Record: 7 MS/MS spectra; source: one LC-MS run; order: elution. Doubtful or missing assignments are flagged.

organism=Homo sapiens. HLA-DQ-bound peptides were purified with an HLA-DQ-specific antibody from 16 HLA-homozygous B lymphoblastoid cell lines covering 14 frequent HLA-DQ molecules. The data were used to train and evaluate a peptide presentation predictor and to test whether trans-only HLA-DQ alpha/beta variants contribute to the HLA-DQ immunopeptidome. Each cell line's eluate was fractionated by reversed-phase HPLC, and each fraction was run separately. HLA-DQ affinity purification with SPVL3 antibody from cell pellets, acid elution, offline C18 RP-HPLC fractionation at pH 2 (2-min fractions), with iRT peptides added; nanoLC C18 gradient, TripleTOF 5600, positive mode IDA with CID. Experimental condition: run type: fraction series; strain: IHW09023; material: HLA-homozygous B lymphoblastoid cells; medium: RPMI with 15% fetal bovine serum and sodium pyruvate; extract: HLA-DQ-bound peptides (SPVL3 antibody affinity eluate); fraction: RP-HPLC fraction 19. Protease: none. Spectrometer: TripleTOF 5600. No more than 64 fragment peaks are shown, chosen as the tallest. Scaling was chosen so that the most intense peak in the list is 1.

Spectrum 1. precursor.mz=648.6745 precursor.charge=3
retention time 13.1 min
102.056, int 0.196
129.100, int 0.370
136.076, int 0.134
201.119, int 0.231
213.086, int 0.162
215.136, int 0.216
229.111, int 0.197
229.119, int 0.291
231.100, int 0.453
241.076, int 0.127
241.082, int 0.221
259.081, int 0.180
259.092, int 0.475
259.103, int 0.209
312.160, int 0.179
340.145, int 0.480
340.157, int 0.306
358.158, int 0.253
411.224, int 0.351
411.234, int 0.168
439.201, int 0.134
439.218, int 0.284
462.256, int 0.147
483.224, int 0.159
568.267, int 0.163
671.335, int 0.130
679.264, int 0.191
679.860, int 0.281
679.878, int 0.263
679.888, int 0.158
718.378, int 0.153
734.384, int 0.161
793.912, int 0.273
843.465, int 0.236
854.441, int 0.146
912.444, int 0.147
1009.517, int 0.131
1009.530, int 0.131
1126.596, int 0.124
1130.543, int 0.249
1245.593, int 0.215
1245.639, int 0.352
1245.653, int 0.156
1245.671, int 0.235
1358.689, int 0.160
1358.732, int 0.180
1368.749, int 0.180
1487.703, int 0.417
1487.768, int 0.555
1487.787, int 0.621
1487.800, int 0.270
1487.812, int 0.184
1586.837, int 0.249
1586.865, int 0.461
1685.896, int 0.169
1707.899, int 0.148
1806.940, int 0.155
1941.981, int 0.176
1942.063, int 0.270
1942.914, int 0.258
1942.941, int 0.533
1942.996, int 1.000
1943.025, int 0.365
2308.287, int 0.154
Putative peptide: EEVVEIDGKQVQQKDVT
Assignment confidence: 90%
Calculated monoisotopic mass: 1942.9848 Da | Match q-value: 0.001 | Protein match: Glycoprotein integral membrane protein 1 (GINM1, Q9NU53) | Precursor neutral mass: 1943.002 Da | Residues whose order the peaks leave open: D7-V11, K14-T17
Marked peaks: 462.256 (y4), 718.378 (y6), 1245.639 (y11), 1358.732 (y12), 679.860 (y12^2), 1487.768 (y13), 1586.837 (y14), 793.912 (y14^2), 1685.896 (y15), 843.465 (y15^2), 259.092 (b2), 358.158 (b3), 201.119 (y2-18), 671.335 (y12-17^2), 241.082 (b2-18), 340.145 (b3-18), 439.218 (b4-18), 568.267 (b5-18), 1707.899 (b15-18), 854.441 (b15-18^2), 1806.940 (b16-18), 102.056 (a1), 231.100 (a2)

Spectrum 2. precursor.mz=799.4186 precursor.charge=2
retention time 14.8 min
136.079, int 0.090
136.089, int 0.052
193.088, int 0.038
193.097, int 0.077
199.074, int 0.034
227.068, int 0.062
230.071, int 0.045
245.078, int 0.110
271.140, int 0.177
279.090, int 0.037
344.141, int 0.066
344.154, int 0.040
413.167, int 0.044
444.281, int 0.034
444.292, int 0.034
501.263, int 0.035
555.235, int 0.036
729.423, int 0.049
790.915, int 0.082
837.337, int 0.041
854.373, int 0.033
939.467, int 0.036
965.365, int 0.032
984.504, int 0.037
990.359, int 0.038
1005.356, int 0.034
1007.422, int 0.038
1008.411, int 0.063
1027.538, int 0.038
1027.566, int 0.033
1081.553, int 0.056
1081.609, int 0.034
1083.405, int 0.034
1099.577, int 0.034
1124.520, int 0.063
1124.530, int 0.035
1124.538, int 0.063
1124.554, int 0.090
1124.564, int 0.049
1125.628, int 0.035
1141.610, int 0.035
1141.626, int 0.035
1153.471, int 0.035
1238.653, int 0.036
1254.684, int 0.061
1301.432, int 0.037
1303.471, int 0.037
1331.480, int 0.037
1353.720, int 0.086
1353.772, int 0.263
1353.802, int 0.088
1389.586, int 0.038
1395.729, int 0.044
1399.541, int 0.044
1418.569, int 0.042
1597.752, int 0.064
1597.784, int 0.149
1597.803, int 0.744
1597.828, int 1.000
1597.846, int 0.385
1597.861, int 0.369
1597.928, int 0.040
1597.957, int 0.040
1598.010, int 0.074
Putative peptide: EDVIPEADREGVIR
Assignment confidence: 90%
Calculated monoisotopic mass: 1596.8107 Da | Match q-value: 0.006 | Protein match: Integrin alpha-M (ITGAM, P11215) | Precursor neutral mass: 1596.823 Da | Residues whose order the peaks leave open: E1-D2, P5-D8, R9-E10, G11-R14
Marked peaks: 444.292 (y4), 729.423 (y6), 1141.610 (y10), 1254.684 (y11), 1353.772 (y12), 245.078 (b2), 344.141 (b3), 1027.538 (y9-17), 1124.564 (y10-17), 227.068 (b2-18), 790.915 (precursor-17^2), 1597.828 (precursor)

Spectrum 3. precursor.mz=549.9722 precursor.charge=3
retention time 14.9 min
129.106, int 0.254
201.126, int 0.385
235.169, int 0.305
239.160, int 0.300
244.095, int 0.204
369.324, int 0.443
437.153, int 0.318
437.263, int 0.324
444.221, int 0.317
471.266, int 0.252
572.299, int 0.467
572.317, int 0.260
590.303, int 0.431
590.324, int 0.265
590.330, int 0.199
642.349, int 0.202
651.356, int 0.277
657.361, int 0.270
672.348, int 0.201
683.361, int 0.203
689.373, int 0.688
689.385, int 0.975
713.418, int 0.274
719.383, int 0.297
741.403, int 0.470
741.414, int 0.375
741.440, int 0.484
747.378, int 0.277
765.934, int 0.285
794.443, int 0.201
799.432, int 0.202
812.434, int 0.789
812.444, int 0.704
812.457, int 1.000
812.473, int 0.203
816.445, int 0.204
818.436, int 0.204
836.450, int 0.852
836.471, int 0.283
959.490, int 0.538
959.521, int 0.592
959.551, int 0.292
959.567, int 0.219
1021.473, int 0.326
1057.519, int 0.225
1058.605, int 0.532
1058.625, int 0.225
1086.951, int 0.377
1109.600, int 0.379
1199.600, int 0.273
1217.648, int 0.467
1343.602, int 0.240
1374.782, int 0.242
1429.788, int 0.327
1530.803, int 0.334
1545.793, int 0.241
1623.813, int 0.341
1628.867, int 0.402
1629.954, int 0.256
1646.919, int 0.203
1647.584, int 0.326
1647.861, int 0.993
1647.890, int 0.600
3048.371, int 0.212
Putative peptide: LVEKGDVAFVKDQTV
Assignment confidence: 99%
Calculated monoisotopic mass: 1646.8879 Da | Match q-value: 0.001 | Protein match: Serotransferrin (TF, Q29443) | Precursor neutral mass: 1646.895 Da | Residues whose order the peaks leave open: L1-D6, K11-D12
Marked peaks: 590.324 (y5), 689.385 (y6), 836.450 (y7), 642.349 (b6), 741.414 (b7), 812.457 (b8), 959.521 (b9), 1058.605 (b10), 651.356 (b12^2), 1429.788 (b13), 1530.803 (b14), 765.934 (b14^2), 201.126 (y2-18), 444.221 (y4-18), 572.299 (y5-18), 672.348 (y6-17), 818.436 (y7-18), 794.443 (b8-18), 471.266 (b9-18^2), 713.418 (a7), 1647.890 (precursor)

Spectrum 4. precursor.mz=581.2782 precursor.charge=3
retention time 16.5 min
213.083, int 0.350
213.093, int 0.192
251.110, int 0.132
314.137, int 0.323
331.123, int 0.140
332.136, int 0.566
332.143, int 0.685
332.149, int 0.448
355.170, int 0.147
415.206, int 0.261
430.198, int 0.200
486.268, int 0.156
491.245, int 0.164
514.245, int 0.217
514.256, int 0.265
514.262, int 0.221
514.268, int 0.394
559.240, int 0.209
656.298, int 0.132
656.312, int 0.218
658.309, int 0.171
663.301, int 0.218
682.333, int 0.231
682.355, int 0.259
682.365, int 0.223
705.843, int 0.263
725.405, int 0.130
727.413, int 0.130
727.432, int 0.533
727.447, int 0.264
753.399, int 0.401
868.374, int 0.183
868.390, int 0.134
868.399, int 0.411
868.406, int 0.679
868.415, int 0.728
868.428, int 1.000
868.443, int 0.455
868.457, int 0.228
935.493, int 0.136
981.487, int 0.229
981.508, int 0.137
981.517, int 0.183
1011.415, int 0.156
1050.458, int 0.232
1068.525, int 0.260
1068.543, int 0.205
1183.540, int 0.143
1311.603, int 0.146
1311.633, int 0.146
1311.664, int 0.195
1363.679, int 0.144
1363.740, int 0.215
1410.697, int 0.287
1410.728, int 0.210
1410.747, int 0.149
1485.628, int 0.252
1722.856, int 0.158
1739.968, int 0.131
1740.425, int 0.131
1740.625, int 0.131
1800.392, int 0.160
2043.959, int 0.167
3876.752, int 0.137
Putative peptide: REEVPAADLSDQVPDT
Assignment confidence: 99%
Calculated monoisotopic mass: 1740.8166 Da | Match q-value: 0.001 | Protein match: Complement C3 (C3, Q2UVX4) | Precursor neutral mass: 1740.813 Da | Residues whose order the peaks leave open: R1-E3, P5-A6, P14-T16
Marked peaks: 332.143 (y3), 415.206 (b3), 514.262 (b4), 682.355 (b6), 753.399 (b7), 868.415 (b8), 981.508 (b9), 491.245 (b9^2), 1068.525 (b10), 1183.540 (b11), 1311.603 (b12), 656.312 (b12^2), 1410.697 (b13), 705.843 (b13^2), 314.137 (y3-18), 656.298 (y6-18), 486.268 (a4), 331.123 (SDQ internal), 430.198 (SDQV internal)

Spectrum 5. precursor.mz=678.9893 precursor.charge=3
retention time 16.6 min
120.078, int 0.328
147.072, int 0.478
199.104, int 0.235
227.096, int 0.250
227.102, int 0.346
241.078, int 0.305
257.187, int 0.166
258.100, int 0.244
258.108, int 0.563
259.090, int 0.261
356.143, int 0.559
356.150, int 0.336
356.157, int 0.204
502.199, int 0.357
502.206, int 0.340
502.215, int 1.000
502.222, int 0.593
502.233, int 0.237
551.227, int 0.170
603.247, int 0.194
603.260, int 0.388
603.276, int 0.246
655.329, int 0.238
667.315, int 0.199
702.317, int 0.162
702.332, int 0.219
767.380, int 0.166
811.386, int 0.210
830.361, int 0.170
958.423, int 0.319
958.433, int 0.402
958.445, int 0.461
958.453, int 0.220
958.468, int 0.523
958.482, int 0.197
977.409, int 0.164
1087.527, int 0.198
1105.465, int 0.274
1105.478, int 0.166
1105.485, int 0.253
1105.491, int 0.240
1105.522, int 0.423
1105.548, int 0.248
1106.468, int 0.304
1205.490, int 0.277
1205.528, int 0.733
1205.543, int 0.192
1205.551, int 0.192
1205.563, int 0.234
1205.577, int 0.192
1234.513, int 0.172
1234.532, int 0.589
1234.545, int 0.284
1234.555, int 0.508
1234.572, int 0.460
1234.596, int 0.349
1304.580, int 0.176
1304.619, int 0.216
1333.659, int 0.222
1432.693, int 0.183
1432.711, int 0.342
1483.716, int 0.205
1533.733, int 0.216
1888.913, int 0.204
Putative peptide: KPPSSGTSSEFEVVTPEEQ
Assignment confidence: 90%
Calculated monoisotopic mass: 2033.9429 Da | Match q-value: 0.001 | Protein match: TNFAIP3-interacting protein 1 (TNIP1, Q15025) | Precursor neutral mass: 2033.946 Da | Residues whose order the peaks leave open: K1-T7, S8-E10, P16-E18
Marked peaks: 147.072 (y1), 502.215 (y4), 603.260 (y5), 702.332 (y6), 655.329 (b7), 958.445 (b10), 1105.522 (b11), 1234.555 (b12), 1333.659 (b13), 667.315 (b13^2), 1432.693 (b14), 1533.733 (b15), 767.380 (b15^2), 1888.913 (b18), 258.108 (y2-18), 259.090 (y2-17), 811.386 (b9-18), 1087.527 (b11-18), 356.143 (PEE internal), 120.078 (immonium F)

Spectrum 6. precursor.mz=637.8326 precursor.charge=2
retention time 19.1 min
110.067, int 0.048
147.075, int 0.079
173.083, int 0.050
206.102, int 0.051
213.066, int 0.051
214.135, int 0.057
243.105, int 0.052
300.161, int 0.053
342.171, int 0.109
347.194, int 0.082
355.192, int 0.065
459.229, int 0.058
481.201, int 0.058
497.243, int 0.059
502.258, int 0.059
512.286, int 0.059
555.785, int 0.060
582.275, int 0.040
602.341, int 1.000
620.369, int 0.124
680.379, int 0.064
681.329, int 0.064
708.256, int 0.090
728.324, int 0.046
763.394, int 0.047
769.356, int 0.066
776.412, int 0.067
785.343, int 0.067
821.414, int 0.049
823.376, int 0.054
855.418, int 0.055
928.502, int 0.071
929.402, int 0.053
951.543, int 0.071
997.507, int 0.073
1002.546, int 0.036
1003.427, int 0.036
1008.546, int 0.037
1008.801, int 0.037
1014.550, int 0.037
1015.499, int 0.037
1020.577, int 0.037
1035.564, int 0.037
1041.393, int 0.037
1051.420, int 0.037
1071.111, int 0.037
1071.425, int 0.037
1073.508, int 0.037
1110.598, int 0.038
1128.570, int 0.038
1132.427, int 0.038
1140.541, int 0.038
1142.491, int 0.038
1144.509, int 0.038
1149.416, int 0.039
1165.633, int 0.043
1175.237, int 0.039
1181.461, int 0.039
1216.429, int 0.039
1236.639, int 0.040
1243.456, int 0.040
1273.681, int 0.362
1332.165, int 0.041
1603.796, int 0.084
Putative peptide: VNQIGSVTESIQ
Assignment confidence: 45%
Other contenders: VNQIGSVTESLQ - 45%
The sequence fits with Ile and with Leu.
Precursor neutral mass: 1273.651 Da
Marked peaks, assuming the first: 147.075 (y1), 347.194 (y3), 763.394 (y7), 342.171 (b3), 512.286 (b5), 928.502 (b9), 1015.499 (b10), 1128.570 (b11), 582.275 (b6-17), 680.379 (b7-18), 997.507 (b10-18), 1110.598 (b11-18)

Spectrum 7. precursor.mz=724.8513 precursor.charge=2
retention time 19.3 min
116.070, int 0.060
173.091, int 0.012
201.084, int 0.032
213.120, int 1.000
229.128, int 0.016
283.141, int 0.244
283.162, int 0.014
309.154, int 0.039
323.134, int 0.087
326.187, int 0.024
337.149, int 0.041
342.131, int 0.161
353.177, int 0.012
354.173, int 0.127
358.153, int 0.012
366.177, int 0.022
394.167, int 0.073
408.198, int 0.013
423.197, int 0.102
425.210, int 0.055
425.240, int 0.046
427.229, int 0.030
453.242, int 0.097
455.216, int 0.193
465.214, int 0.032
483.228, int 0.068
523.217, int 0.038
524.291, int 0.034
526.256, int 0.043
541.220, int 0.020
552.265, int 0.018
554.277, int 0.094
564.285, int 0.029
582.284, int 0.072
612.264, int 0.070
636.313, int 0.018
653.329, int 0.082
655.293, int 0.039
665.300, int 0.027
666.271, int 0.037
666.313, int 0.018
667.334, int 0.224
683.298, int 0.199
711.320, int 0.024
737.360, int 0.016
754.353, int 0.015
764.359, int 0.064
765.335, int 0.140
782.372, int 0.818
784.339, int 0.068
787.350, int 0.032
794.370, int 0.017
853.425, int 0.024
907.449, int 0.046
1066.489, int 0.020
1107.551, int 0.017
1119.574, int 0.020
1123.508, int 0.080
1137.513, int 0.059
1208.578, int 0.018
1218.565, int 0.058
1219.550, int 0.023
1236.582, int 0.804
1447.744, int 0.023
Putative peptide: AEEPNAAVPDEIPP
Assignment confidence: 99%
Calculated monoisotopic mass: 1447.6831 Da | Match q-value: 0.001 | Protein match: Heat shock protein HSP 90-beta (HSP90AB1, P08238) | Precursor neutral mass: 1447.688 Da | Residues whose order the peaks leave open: A1-E2, P4-N5, P9-E11
Marked peaks: 116.070 (y1), 213.120 (y2), 667.334 (y6), 1119.574 (y11), 201.084 (b2), 541.220 (b5), 612.264 (b6), 683.298 (b7), 782.372 (b8), 1123.508 (b11), 1236.582 (b12), 552.265 (y5-18), 523.217 (b5-18), 665.300 (b7-18), 666.271 (b7-17), 764.359 (b8-18), 765.335 (b8-17), 1218.565 (b12-18), 1219.550 (b12-17), 173.091 (a2), 1208.578 (a12), 283.141 (PNA internal), 342.131 (PDE internal), 354.173 (PNAA internal), 453.242 (PNAAV internal), 455.216 (PDEI internal), 666.313 (b7-18 iso1)